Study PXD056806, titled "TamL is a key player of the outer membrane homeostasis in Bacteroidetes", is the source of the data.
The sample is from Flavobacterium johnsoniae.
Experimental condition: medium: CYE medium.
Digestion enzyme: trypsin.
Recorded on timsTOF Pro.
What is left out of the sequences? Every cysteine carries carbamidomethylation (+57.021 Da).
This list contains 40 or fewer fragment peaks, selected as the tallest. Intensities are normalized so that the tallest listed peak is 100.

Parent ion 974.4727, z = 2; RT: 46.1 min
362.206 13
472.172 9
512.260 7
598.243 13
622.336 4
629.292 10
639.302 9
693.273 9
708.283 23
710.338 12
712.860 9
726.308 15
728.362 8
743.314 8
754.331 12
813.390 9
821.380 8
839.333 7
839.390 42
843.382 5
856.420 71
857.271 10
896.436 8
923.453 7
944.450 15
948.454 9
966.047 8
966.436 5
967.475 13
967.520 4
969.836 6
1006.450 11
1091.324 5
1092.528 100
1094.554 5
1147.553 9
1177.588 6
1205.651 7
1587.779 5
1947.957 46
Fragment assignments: 362.21 = y3+, 639.30 = y6+, 754.33 = y7+, 1092.53 = y10+, 629.29 = b6+, 856.42 = b8+, 726.31 = b7-NH3+, 839.39 = b8-NH3+, 1177.59 = b11-NH3+
Plausible peptides:
- ASLQDNNIPLQDGGYSQK (90%)
PTMs: none | Chemical formula: C82H130N24O31 | Calculated monoisotopic mass: 1946.9334 Da | Mass error: -1.3 ppm | Cleavages seen: 5 of 17